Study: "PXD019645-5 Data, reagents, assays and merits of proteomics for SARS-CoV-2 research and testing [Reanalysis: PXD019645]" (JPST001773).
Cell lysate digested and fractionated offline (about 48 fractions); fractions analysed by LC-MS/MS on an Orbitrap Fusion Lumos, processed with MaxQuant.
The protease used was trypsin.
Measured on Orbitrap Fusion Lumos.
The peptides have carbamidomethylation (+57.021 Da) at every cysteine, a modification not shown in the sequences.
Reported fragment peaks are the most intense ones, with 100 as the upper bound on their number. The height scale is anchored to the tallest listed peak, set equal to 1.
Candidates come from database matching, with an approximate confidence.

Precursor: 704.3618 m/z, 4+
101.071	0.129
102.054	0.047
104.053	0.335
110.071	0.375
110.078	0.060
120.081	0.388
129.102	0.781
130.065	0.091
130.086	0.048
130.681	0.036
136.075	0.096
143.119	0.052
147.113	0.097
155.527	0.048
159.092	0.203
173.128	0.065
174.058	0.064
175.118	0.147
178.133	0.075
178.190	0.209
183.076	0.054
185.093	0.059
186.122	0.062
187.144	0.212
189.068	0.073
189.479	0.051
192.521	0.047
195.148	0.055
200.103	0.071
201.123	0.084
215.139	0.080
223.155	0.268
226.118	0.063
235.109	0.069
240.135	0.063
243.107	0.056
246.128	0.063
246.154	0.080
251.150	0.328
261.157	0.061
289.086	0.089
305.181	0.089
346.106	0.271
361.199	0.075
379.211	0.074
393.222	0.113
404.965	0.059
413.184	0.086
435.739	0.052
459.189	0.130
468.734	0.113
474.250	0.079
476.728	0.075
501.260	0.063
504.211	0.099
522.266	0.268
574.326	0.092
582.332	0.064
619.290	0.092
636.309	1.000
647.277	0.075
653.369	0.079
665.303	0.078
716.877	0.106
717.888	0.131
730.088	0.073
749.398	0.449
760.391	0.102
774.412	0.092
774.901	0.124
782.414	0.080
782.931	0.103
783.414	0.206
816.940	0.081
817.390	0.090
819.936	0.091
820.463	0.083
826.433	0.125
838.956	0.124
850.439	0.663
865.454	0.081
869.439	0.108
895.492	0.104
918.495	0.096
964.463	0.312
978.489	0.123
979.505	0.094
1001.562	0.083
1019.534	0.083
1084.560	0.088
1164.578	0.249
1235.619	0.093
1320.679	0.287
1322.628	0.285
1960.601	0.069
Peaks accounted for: 101.071 is immonium Q | 102.054 is immonium E | 104.053 is immonium M | 120.081 is immonium F | 159.092 is immonium W | 173.128 is internal IS-28 | 175.118 is y(1) | 187.144 is internal TL-28 | 189.068 is b(2) | 201.123 is internal IS | 215.139 is internal TL | 246.154 is y(2) | 261.157 is internal FI | 393.222 is y(3) | 504.211 is b(5) | 522.266 is y(4) | 619.290 is y(5)-17 | 636.309 is y(5) | 716.877 is y(12)-18^2+ | 749.398 is y(6) | 782.414 is y(13)^2+ | 816.940 is b(16)-18^2+ | 817.390 is b(8) | 850.439 is y(7) | 869.439 is y(15)^2+ | 964.463 is b(9) | 978.489 is y(8) | 1019.534 is y(18)-17^2+ | 1164.578 is b(11) | 1235.619 is y(10) | 1320.679 is b(24)^2+ | 1322.628 is y(11)
Match: MGSDLKQGFISSLKSAWQTLNEFAR
Estimated confidence: secure, 99%
Runners-up: n/a
Modified residues: none | Molecular formula: C125H196N34O38S | Mass error: +0.4 ppm | Intensity explained: 49% | Bonds covered: 17 of 24 | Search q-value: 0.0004